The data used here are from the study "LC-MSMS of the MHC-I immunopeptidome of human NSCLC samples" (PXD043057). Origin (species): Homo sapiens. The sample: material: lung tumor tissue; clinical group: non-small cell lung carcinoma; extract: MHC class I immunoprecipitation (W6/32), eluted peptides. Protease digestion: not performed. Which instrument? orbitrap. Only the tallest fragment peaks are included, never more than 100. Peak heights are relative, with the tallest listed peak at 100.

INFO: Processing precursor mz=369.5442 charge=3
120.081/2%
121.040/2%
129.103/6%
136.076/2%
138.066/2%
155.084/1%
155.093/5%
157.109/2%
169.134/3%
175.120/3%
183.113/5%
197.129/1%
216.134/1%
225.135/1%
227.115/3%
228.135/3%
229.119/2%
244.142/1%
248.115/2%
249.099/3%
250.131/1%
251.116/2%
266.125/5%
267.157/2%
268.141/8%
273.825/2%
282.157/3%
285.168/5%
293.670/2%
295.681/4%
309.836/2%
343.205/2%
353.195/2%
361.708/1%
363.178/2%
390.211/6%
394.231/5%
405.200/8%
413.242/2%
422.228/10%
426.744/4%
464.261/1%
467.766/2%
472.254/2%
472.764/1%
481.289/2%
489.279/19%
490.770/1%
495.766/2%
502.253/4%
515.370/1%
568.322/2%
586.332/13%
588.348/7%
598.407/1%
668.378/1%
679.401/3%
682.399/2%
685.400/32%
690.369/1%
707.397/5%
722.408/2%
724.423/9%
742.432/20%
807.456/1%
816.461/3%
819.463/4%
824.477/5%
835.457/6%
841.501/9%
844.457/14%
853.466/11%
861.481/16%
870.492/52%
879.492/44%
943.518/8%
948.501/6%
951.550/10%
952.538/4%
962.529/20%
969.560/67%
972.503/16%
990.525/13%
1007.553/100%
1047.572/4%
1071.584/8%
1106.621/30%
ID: HQRPVSRQV, 99%
Mods: none
Chemical formula: C46H79N19O13
Explained intensity: 37%
Backbone bonds with an ion: 7 of 8
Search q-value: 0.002
Protein: E3 ubiquitin ligase TRAF3IP2 (TRAF3IP2, O43734)
Protein positions: 81-89
Organism: Homo sapiens
Matched peaks:
489.279,y4
588.348,y5
685.400,y6
343.205,y6²⁺
841.501,y7
969.560,y8
266.125,b2
422.228,b3
353.195,b6²⁺
861.481,b7
228.135,y2-H2O
229.119,y2-NH3
472.254,y4-NH3
668.378,y6-NH3
824.477,y7-NH3
951.550,y8-H2O
952.538,y8-NH3
248.115,b2-H2O
249.099,b2-NH3
405.200,b3-NH3
502.253,b4-NH3
844.457,b7-NH3
394.231,a3
1106.621,precursor
481.289,QRPV internal
568.322,PVSRQ internal